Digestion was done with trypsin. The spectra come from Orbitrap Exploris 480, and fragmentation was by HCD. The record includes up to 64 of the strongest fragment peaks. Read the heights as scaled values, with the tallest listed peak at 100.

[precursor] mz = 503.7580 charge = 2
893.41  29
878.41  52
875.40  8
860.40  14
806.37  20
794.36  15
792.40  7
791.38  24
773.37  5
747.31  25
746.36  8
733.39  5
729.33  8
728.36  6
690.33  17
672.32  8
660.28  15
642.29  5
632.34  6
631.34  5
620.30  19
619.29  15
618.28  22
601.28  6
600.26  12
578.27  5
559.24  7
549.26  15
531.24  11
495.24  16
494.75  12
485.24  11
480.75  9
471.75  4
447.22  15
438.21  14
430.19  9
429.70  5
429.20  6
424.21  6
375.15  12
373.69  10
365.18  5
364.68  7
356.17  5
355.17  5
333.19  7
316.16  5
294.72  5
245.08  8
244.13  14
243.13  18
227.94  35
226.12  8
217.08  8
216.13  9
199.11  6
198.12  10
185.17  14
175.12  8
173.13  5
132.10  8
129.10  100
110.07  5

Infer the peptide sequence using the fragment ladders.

Neutral precursor mass: 1005.501 Da, from m/z 503.7580 at charge 2+.

Beginning at water plus a proton (19.018), read the y ions from the C-terminus:
y1 132.10: +113.08 = L/I
y? 619.29: +487.19 = a stretch of undetermined residues
y? 690.33: +71.04 = A
y? 791.38: +101.05 = T
y? 878.41: +87.03 = S
From the last y ion up to MH+: 128.10 = K

Starting from a proton (1.007), the b series reads from the N-terminus:
b2 216.13: +215.12 = a gap that fits K + S (order open)
b? 631.34: +415.21 = a stretch of undetermined residues
b? 746.36: +115.02 = D
b? 875.40: +129.04 = E
Last b ion to whole peptide (MH+, less water): 113.10 = L/I

From b 631.34, y 619.29 and the neutral mass: 243.11 = a gap that fits D + K, or G + W, or R + S (order open)

Together the steps give KSTA(243.11 Da)DEL, with each open stretch written as its mass. Mass does not tell L from I, so L stands for either.

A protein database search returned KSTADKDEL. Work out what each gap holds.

243.11: DK, 243.122 by calculation
Peptide mass: 1005.498 Da (calculated).

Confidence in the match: very high
Assigned peaks: 132.10 -> y1; 619.29 -> y5; 690.33 -> y6; 791.38 -> y7; 878.41 -> y8; 216.13 -> b2; 631.34 -> b6; 746.36 -> b7; 373.69 -> b7^2; 875.40 -> b8; 438.21 -> b8^2; 243.13 -> y2-H2O; 601.28 -> y5-H2O; 672.32 -> y6-H2O; 773.37 -> y7-H2O; 860.40 -> y8-H2O; 198.12 -> b2-H2O; 199.11 -> b2-NH3; 485.24 -> b5-H2O; 728.36 -> b7-H2O; 729.33 -> b7-NH3; 364.68 -> b7-H2O^2; 365.18 -> b7-NH3^2; 429.20 -> b8-H2O^2; 429.70 -> b8-NH3^2; 494.75 -> p-H2O^2; 495.24 -> p-NH3^2; 375.15 -> int(STAD); 430.19 -> int(ADKD)